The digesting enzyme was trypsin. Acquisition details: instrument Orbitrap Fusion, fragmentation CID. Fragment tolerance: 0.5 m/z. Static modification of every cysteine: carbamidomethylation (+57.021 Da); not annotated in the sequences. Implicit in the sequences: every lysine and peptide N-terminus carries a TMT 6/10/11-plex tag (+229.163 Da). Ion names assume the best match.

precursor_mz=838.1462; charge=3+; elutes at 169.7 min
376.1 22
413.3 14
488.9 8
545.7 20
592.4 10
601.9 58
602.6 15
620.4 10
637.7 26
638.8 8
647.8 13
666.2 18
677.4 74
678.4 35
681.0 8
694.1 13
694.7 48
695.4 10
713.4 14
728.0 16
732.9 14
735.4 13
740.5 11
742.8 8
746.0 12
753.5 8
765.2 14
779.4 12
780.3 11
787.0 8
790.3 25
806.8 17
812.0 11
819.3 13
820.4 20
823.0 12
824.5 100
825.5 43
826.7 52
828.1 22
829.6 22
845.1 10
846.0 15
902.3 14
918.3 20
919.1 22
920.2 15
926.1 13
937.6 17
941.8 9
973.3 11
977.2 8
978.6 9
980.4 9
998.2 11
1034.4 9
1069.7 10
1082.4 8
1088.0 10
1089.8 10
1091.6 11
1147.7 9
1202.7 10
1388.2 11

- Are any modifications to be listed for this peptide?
  No, nothing to report.

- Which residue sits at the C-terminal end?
  Lysine (K)

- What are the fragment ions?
  y1: 376.1
y4: 677.4
y5: 824.5
y6: 937.6
y10^2+: 620.4
b8: 1202.7
b8^2+: 601.9
b9^2+: 637.7
b10^2+: 666.2
b11^2+: 694.7
b14^2+: 845.1
y4 isotope: 678.4

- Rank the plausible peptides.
  DLYQNLILAGGSTIFPGFK (confident)

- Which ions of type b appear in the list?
  b8, b9, b10, b11 and b14.

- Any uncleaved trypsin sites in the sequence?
  Missed sites: 0.

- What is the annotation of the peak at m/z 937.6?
  The signal at m/z 937.6 is annotated y6: the last 6 residues (IFPGFK), charge 1+.